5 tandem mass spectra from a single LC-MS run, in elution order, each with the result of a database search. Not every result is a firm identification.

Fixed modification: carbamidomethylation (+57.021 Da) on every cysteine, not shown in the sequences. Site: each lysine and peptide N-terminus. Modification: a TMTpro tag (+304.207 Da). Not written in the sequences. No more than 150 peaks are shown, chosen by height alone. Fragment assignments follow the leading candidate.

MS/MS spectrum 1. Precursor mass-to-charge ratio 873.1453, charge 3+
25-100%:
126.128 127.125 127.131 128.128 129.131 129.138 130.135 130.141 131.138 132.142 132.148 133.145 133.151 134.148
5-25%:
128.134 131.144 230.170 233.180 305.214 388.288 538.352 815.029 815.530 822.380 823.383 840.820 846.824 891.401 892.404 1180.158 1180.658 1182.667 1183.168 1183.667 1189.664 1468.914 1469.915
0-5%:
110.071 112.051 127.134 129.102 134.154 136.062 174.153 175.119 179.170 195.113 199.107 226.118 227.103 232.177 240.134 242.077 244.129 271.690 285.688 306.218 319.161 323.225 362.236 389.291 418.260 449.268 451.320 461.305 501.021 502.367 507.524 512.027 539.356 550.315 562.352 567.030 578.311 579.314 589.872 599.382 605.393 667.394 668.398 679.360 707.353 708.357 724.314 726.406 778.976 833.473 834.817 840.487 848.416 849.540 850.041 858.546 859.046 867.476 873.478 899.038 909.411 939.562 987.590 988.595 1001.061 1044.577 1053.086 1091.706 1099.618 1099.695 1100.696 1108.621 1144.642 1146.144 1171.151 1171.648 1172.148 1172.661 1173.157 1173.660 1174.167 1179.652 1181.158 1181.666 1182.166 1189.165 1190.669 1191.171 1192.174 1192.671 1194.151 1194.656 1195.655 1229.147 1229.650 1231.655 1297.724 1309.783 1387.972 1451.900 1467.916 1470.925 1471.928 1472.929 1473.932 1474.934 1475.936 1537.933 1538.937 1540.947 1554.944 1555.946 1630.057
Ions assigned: 126.128: reporter; 127.125: reporter; 127.131: reporter; 127.134: reporter; 128.128: reporter; 128.134: reporter; 129.131: reporter; 129.138: reporter; 130.135: reporter; 130.141: reporter; 131.138: reporter; 131.144: reporter; 132.142: reporter; 132.148: reporter; 133.145: reporter; 133.151: reporter; 134.148: reporter; 134.154: reporter; 305.214: cleaved tag; 306.218: cleaved tag isotope; 362.236: b1; 449.268: b2; 451.320: y1; 538.352: y2; 539.356: y2 isotope; 550.315: a3; 578.311: b3; 579.314: b3 isotope; 667.394: y3; 668.398: y3 isotope; 679.360: a4; 707.353: b4; 708.357: b4 isotope; 815.029: y6++; 815.530: y6++ isotope; 822.380: b5; 823.383: b5 isotope; 840.487: parent-H3PO4+++; 849.540: y7-H3PO4++; 850.041: y7-H3PO4++ isotope; 867.476: parent-NH3+++; 891.401: b6-H3PO4; 892.404: b6-H3PO4 isotope; 1091.706: int. PKKE; 1099.695: y4; 1100.696: y4 isotope
Proposed peptide: GSEEDS[Phospho]PKKESK
Certainty: 99%
Mods: phosphorylation on S6; Precursor mass error: -0.5 ppm

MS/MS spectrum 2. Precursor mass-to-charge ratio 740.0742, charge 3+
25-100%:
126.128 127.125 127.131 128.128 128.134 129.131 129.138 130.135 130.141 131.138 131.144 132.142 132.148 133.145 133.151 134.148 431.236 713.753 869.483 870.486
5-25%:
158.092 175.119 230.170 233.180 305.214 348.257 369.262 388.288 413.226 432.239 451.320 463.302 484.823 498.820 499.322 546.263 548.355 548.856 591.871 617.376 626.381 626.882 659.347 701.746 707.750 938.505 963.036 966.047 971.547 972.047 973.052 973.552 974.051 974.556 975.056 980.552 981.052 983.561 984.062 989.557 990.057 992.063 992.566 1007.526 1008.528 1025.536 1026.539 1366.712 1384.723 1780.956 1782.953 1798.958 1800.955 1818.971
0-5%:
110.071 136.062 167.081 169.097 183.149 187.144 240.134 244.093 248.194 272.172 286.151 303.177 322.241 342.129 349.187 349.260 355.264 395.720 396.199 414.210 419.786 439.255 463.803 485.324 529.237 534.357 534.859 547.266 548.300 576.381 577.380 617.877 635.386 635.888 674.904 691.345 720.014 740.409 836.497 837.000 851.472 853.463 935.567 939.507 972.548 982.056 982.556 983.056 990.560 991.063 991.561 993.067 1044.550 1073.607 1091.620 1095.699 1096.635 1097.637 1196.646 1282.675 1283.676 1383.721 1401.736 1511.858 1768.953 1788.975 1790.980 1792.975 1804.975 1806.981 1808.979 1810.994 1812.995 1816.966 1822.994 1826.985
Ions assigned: 126.128: reporter; 127.125: reporter; 127.131: reporter; 128.128: reporter; 128.134: reporter; 129.131: reporter; 129.138: reporter; 130.135: reporter; 130.141: reporter; 131.138: reporter; 131.144: reporter; 132.142: reporter; 132.148: reporter; 133.145: reporter; 133.151: reporter; 134.148: reporter; 158.092: y1-NH3; 175.119: y1; 286.151: y2-NH3; 303.177: y2; 305.214: cleaved tag; 369.262: b1++; 413.226: y3-H2O; 414.210: y3-NH3; 419.786: b2++; 431.236: y3; 432.239: y3 isotope; 439.255: int. PLLD; 463.302: b3++; 463.803: b3++ isotope; 498.820: b4++; 499.322: b4++ isotope; 529.237: y4-NH3; 546.263: y4; 547.266: y4 isotope; 548.355: b5++; 548.856: b5++ isotope; 591.871: b6++; 626.381: b7-H3PO4++; 626.882: b7-H3PO4++ isotope; 659.347: y5; 674.904: b8-H3PO4++; 851.472: y7-H2O; 869.483: y7; 870.486: y7 isotope; 938.505: y8-H3PO4; 939.507: y8-H3PO4 isotope; 1025.536: y9-H3PO4; 1026.539: y9-H3PO4 isotope; 1095.699: b5; 1282.675: y12-H3PO4; 1283.676: y12-H3PO4 isotope; 1383.721: y13-H3PO4
Proposed peptide: KTSAVSS[Phospho]PLLDQQR
Certainty: 99%
Mods: phosphorylation on S7; Precursor mass error: -0.3 ppm

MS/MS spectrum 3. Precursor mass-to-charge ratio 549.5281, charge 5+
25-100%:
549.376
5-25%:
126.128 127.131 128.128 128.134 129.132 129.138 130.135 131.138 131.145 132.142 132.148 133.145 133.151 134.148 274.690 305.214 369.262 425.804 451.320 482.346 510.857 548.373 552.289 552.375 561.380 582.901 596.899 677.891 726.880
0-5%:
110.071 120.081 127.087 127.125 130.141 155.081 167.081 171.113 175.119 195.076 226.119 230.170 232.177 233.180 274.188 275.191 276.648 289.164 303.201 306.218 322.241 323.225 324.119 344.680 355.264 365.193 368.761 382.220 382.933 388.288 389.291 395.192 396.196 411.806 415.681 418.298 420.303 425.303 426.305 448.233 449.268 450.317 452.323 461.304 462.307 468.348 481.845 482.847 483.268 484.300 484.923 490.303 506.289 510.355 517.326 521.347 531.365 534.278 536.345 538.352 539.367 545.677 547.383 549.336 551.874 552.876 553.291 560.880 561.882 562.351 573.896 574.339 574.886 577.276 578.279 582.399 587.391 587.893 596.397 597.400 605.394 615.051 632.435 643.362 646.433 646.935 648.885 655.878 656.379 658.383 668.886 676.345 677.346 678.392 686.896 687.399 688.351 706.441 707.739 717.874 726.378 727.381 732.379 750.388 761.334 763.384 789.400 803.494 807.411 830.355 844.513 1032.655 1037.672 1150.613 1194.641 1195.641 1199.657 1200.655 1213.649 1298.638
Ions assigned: 126.128: reporter; 127.087: int. GP-CO; 127.125: reporter; 127.131: reporter; 128.128: reporter; 128.134: reporter; 129.132: reporter; 129.138: reporter; 130.135: reporter; 130.141: reporter; 131.138: reporter; 131.145: reporter; 132.142: reporter; 132.148: reporter; 133.145: reporter; 133.151: reporter; 134.148: reporter; 155.081: int. GP; 171.113: int. IG; 226.119: int. PQ; 274.690: y2++; 275.191: y2++ isotope; 303.201: y3++; 305.214: cleaved tag; 306.218: cleaved tag isotope; 369.262: b1++; 382.220: int. PQR; 425.804: b2++; 426.305: b2++ isotope; 451.320: y1; 452.323: y1 isotope; 482.346: b3++; 482.847: b3++ isotope; 483.268: int. PQRT; 484.923: y10+++; 510.857: b4++; 552.375: b5-H2O++; 552.876: b5-H2O++ isotope; 561.380: b5++; 561.882: b5++ isotope; 587.893: b6-H2O++; 596.899: b6++; 597.400: b6++ isotope; 605.394: y3; 646.433: b7++; 646.935: b7++ isotope; 677.891: y10-H3PO4++; 678.392: y10-H3PO4++ isotope; 706.441: y4; 717.874: y10-H2O++; 726.880: y10++; 727.381: y10++ isotope; 803.494: y5
Proposed peptide: KLIGTAVPQRTS[Phospho]PTGPK
Certainty: 80%
Lower-ranked matches: KLIGTAVPQRT[Phospho]SPTGPK, 20%

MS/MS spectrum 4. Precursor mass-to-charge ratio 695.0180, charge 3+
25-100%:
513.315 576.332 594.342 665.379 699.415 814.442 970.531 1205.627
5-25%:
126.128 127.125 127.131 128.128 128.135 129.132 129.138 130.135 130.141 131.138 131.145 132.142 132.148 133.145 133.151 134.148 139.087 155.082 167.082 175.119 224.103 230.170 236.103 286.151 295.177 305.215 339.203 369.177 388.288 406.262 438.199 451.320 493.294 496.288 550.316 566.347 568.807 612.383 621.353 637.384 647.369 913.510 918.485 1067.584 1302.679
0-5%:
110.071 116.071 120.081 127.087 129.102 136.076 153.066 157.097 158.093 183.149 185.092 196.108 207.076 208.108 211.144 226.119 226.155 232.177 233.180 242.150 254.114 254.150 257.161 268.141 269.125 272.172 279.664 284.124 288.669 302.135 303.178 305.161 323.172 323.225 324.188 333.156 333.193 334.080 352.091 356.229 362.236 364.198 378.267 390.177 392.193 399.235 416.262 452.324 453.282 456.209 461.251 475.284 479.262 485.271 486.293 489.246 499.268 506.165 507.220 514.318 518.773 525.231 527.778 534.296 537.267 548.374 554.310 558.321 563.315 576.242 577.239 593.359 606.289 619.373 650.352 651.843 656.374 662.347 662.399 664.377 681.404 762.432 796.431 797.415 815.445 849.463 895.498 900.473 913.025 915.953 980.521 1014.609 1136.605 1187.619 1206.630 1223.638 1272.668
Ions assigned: 126.128: reporter; 127.087: int. PG-CO; 127.125: reporter; 127.131: reporter; 128.128: reporter; 128.135: reporter; 129.102: int. GV-CO; 129.132: reporter; 129.138: reporter; 130.135: reporter; 130.141: reporter; 131.138: reporter; 131.145: reporter; 132.142: reporter; 132.148: reporter; 133.145: reporter; 133.151: reporter; 134.148: reporter; 155.082: int. PG; 157.097: int. GV; 158.093: y1-NH3; 167.082: int. PS-H2O; 175.119: y1; 183.149: int. PL-CO; 185.092: int. PS; 211.144: int. PL; 242.150: int. LQ; 254.150: int. PGV; 257.161: y4++; 284.124: int. VDS-H2O; 286.151: y2-NH3; 302.135: int. VDS; 303.178: y2; 305.215: cleaved tag; 334.080: int. PSS[Phospho]-H2O; 339.203: int. PLQ; 352.091: int. PSS[Phospho]; 369.177: int. PGVD; 378.267: a1; 399.235: y3-NH3; 406.262: b1; 416.262: y3; 456.209: int. PGVDS; 475.284: b2-H2O; 493.294: b2; 496.288: y4-NH3; 506.165: int. PSS[Phospho]PG; 513.315: y4; 514.318: y4 isotope; 534.296: y10++; 566.347: a3; 568.807: y11-H3PO4++; 576.332: b3-H2O; 594.342: b3; 612.383: y5; 637.384: a4; 647.369: b4-H2O; 665.379: b4; 681.404: y6-H2O; 699.415: y6; 762.432: b5; 796.431: y7-H2O; 797.415: y7-NH3; 814.442: y7; 815.445: y7 isotope; 849.463: b6; 895.498: y8-H2O; 913.510: y8; 918.485: b7-H3PO4; 970.531: y9; 1067.584: y10; 1136.605: y11-H3PO4; 1223.638: y12-H3PO4
Proposed peptide: TSTAPSS[Phospho]PGVDSVPLQR
Certainty: 99%
Mods: phosphorylation on S7; Precursor mass error: +0.1 ppm

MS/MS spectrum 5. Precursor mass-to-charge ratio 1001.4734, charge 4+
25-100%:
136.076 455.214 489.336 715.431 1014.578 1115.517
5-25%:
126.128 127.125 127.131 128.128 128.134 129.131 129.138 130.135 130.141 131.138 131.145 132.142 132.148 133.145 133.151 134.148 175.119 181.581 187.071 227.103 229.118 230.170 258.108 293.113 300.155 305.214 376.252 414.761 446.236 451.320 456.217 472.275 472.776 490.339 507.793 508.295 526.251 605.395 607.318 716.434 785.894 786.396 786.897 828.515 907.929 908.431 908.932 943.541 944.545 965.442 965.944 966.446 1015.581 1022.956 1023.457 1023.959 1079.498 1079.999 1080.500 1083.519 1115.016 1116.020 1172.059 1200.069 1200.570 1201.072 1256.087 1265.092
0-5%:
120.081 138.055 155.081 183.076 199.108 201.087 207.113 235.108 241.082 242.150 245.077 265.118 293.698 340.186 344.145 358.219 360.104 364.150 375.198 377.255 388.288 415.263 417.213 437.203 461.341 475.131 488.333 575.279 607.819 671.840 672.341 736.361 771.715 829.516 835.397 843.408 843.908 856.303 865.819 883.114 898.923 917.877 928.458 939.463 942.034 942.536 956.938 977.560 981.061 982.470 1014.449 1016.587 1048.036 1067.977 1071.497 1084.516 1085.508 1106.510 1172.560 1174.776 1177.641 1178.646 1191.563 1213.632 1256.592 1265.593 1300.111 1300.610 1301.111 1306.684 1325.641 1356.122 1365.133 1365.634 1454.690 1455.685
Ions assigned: 126.128: reporter; 127.125: reporter; 127.131: reporter; 128.128: reporter; 128.134: reporter; 129.131: reporter; 129.138: reporter; 130.135: reporter; 130.141: reporter; 131.138: reporter; 131.145: reporter; 132.142: reporter; 132.148: reporter; 133.145: reporter; 133.151: reporter; 134.148: reporter; 136.076: imm(Y); 175.119: y1; 183.076: int. EA-H2O; 187.071: int. DA; 199.108: int. PE-CO; 201.087: int. EA; 207.113: int. AY-CO; 227.103: int. PE; 229.118: int. LD; 235.108: int. AY; 242.150: int. GLA; 245.077: int. DE; 258.108: int. AEG; 265.118: int. YE-CO; 293.113: int. YE; 300.155: int. LDA; 305.214: cleaved tag; 340.186: int. IPE; 344.145: int. LDD; 360.104: int. DDE; 364.150: int. AYE; 375.198: y3; 376.252: b1; 377.255: b1 isotope; 446.236: y4; 455.214: int. PELD; 456.217: int. PELD isotope; 461.341: a2; 475.131: int. DDED; 489.336: b2; 490.339: b2 isotope; 526.251: int. PELDA; 575.279: y5; 607.318: y11-H3PO4++; 607.819: y11-H3PO4++ isotope; 671.840: y12-H3PO4++; 672.341: y12-H3PO4++ isotope; 715.431: b4; 716.434: b4 isotope; 736.361: y13-H3PO4++; 785.894: y14-H3PO4++; 786.396: y14-H3PO4++ isotope; 786.897: y14-H3PO4++ 2nd isotope; 828.515: b5; 829.516: b5 isotope; 843.408: y15-H3PO4++; 843.908: y15-H3PO4++ isotope; 907.929: y16-H3PO4++; 908.431: y16-H3PO4++ isotope; 908.932: y16-H3PO4++ 2nd isotope; 928.458: y8-H3PO4; 943.541: b6; 944.545: b6 isotope; 965.442: y17-H3PO4++; 965.944: y17-H3PO4++ isotope; 966.446: y17-H3PO4++ 2nd isotope; 1014.578: b7; 1015.581: b7 isotope; 1016.587: b7 2nd isotope; 1022.956: y18-H3PO4++; 1023.457: y18-H3PO4++ isotope; 1023.959: y18-H3PO4++ 2nd isotope; 1079.498: y19-H3PO4++; 1079.999: y19-H3PO4++ isotope; 1080.500: y19-H3PO4++ 2nd isotope; 1115.016: y20-H3PO4++; 1115.517: y20-H3PO4++ isotope; 1116.020: y20-H3PO4++ 2nd isotope; 1177.641: b8; 1178.646: b8 isotope; 1200.069: y22-H3PO4++; 1200.570: y22-H3PO4++ isotope; 1201.072: y22-H3PO4++ 2nd isotope; 1213.632: y11-H3PO4; 1300.111: y24-H3PO4++; 1300.610: y24-H3PO4++ isotope; 1301.111: y24-H3PO4++ 2nd isotope; 1306.684: b9
Proposed peptide: AIPELDAYEAEGLALDDEDVEELTAS[Phospho]QREAAER
Certainty: 90%
Lower-ranked matches: AIPELDAYEAEGLALDDEDVEELT[Phospho]ASQREAAER, 10%
Mods: phosphorylation on S26; Precursor mass error: +1.3 ppm

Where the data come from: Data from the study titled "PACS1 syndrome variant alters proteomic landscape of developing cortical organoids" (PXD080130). Species: Homo sapiens. Sample details: material: cortical organoids. Digestion was done with trypsin. MS2 spectra: HCD, acquired on Orbitrap Fusion Lumos.